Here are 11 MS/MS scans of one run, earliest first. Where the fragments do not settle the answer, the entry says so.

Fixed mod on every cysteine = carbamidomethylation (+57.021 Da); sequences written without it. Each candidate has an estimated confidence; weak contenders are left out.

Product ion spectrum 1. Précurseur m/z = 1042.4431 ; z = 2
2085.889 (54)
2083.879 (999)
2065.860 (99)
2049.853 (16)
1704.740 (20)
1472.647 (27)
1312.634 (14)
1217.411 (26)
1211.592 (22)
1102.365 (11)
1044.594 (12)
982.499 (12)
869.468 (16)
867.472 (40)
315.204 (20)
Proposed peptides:
* TYDTMCTNN(deam)DPNNNLPAK	45%
* TYDTMCTN(deam)NDPNNNLPAK	40%
Peak annotations (best match): prec (2083.879), y(8) (867.472), y(13) (1472.647), b(10) (1217.411), y(15) (1704.740), y(3) (315.204), y(9) (982.499)

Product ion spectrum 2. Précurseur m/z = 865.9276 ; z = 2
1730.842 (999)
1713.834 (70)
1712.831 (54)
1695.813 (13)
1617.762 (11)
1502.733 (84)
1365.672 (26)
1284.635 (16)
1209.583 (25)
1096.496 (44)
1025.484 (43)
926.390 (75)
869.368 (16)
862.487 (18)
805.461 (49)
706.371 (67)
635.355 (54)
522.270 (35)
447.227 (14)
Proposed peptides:
* LDHGVLAVGYGSDN(deam)GQK	80%
* LDHGVLAVGYGSDNGQ(deam)K	20%
Peak annotations (best match): prec (1730.842), y(15) (1502.733), y(9) (926.390), b(6) (635.355), b(8) (805.461), y(11) (1096.496), b(5) (522.270), y(14) (1365.672), y(12) (1209.583), b(9) (862.487), y(8) (869.368), b(13) (1284.635), y(4) (447.227), y(16) (1617.762)

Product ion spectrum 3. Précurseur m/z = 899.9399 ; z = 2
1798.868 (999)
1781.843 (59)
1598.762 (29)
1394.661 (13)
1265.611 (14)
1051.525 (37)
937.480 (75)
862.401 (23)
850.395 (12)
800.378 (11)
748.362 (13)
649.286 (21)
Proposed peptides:
* VTGFQ(deam)DVNPQDEHALK	90%
Peak annotations: prec (1798.868), y(8) (937.480), y(9) (1051.525), y(14) (1598.762), b(8) (862.401), b(6) (649.286), y(11) (1265.611), b(7) (748.362), y(12) (1394.661), y(15)(2+) (850.395)

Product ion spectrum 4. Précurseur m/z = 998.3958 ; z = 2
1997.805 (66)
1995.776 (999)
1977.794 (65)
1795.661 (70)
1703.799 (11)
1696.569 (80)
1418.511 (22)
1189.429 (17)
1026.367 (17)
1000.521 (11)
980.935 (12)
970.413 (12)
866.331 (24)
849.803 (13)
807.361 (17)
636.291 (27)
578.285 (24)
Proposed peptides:
* SLVYDGGDYCDDE(me)CSAR	30%
* none of these	70%
Peak annotations: prec (1995.776), y(14) (1696.569), y(15) (1795.661), y(7) (866.331), b(5) (578.285), y(12) (1418.511), y(8) (1026.367), y(9) (1189.429), b(8) (807.361), b(9) (970.413)

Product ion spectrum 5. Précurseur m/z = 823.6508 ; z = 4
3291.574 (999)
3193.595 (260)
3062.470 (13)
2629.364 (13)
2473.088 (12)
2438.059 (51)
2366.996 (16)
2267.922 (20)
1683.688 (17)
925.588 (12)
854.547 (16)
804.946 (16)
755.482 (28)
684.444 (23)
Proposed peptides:
* TES(ph)QHADAQAQHAEVPVSADDVAVAAIKPQK	35%
* T(ph)ESQHADAQAQHAEVPVSADDVAVAAIKPQK	20%
* none of these	45%
Peak annotations (best match): prec (3291.574), b(23) (2438.059), y(7) (755.482), y(6) (684.444), b(21) (2267.922), b(15) (1683.688), b(22) (2366.996), y(8) (854.547), y(16)(2+) (804.946), y(26) (2629.364), y(9) (925.588)

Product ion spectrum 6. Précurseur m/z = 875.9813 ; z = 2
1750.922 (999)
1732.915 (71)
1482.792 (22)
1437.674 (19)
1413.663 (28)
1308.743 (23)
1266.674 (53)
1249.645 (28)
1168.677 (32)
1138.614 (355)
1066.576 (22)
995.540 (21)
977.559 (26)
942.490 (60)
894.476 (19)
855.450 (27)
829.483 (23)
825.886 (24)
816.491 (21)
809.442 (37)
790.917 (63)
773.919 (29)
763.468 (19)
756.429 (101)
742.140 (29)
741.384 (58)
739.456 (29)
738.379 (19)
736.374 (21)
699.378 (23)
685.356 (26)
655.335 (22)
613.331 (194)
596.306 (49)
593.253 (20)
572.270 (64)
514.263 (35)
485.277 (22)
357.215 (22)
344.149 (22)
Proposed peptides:
* VAVSQQPVSVAIEAD(-h2o)QK	60%
* VAVSQQPVSVAIE(-h2o)ADQK	25%
* none of these	15%
Peak annotations (best match): y(11) (1138.614), b(6) (613.331), y(5) (572.270), y(15)(2+) (790.917), y(9) (942.490), y(14)(2+) (741.384), y(12) (1266.674), b(6)-NH3 (596.306), b(8) (809.442), y(12)-NH3 (1249.645), y(8) (855.450), b(10)-H2O (977.559), y(6) (685.356), b(11) (1066.576), b(4) (357.215), b(5) (485.277), b(10) (995.540), y(7)-H2O (738.379)

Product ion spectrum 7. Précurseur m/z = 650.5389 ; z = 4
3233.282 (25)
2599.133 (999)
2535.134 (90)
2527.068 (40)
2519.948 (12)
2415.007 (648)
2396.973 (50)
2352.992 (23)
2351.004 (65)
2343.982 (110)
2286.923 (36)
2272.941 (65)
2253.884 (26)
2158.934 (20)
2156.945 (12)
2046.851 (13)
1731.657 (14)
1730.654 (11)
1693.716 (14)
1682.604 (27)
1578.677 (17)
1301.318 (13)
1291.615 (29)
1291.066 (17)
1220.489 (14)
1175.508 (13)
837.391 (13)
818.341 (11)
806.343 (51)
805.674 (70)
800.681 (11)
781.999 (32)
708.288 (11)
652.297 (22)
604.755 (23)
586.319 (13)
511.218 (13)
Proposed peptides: unidentified

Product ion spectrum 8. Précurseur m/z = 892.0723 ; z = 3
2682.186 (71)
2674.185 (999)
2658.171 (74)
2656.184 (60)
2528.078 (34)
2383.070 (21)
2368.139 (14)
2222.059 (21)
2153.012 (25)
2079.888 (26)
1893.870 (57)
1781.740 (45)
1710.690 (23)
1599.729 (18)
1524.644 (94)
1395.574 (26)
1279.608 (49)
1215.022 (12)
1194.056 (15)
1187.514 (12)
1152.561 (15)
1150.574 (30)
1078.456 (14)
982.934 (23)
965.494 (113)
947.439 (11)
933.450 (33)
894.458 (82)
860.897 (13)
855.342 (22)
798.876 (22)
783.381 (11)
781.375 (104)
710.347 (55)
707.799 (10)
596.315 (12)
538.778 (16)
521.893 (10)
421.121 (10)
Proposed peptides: no confident match

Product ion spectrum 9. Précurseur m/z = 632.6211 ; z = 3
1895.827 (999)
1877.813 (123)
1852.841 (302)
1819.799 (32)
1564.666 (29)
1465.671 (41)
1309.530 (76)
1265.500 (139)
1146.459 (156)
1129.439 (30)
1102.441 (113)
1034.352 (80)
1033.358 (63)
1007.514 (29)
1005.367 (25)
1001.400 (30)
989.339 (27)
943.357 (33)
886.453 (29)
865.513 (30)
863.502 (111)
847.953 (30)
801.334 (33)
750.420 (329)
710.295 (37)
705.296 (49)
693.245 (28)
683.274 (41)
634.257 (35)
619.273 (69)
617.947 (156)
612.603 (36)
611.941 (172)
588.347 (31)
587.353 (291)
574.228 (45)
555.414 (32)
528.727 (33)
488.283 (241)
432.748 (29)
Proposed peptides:
* DTNNQLYCIYVGVGQK and an aluminium ion in place of three protons (+23.958 Da), position not fixed by the fragments	40%
* none of these	60%
Peak annotations: y(7) (750.420), y(6) (587.353), y(5) (488.283), b(9) (1146.459), y(8) (863.502), b(10) (1309.530), b(8) (1033.358), b(9)-NH3 (1129.439), b(13) (1564.666), b(6)-NH3 (693.245), a(8) (1005.367)

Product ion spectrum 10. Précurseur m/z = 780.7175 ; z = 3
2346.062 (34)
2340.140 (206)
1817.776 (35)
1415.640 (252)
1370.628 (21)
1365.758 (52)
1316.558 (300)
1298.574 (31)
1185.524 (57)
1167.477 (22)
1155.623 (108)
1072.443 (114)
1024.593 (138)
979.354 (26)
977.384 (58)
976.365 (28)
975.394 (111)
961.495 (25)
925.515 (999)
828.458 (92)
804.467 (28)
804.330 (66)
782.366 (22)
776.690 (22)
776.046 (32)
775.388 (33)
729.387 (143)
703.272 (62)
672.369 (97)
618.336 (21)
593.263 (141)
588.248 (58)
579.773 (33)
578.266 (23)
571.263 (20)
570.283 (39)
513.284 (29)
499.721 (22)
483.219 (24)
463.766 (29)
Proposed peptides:
* GQE(me)CVDTGNPIMVPVGPETLGR	80%
* none of these	20%
Peak annotations: y(9) (925.515), b(12) (1316.558), b(13) (1415.640), prec (2340.140), y(7) (729.387), y(10) (1024.593), b(10) (1072.443), b(9) (975.394), y(11) (1155.623), y(6) (672.369), y(8) (828.458), b(7) (804.330), b(6) (703.272), b(5) (588.248), b(11) (1185.524), y(13) (1365.758), b(12)-H2O (1298.574)

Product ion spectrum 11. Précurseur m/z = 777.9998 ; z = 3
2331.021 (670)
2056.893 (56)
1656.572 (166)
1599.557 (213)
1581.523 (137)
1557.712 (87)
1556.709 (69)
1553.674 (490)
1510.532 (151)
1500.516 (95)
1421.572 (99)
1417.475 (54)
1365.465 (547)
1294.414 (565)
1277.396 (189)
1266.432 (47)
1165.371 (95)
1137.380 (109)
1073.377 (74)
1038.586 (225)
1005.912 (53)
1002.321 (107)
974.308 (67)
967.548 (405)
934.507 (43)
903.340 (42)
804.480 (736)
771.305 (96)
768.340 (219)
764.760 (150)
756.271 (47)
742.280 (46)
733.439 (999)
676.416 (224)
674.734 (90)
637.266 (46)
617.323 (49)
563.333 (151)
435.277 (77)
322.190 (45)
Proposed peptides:
* DCSEKNDEYEAYAGLQLFR and an aluminium ion in place of three protons (+23.958 Da), position not fixed by the fragments	90%
Peak annotations: y(6) (733.439), y(7) (804.480), b(10) (1294.414), b(11) (1365.465), y(8) (967.548), y(9) (1038.586), y(5) (676.416), b(13) (1599.557), b(10)-NH3 (1277.396), b(14) (1656.572), b(12)-H2O (1510.532), y(4) (563.333), b(12)(2+) (764.760), b(13)-H2O (1581.523), a(9) (1137.380), b(8) (1002.321), b(9) (1165.371), y(13)-NH3 (1557.712), y(3) (435.277), y(13)-H2O (1556.709), y(17) (2056.893), b(17)(2+) (1005.912), y(2) (322.190)

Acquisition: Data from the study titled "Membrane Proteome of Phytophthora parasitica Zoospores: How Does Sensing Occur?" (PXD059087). Source organism: Phytophthora nicotianae. Recorded for this sample: material: zoospore flagella membrane fraction; time: zoospore stage; medium: V8 liquid medium, then 2% water agar for 7 days, zoospores released in water; extract: membrane-enriched (Mem-PER), SDS-PAGE gel band in-gel tryptic digest. The peptides come from proteins digested with trypsin. Acquisition was done on timsTOF Pro.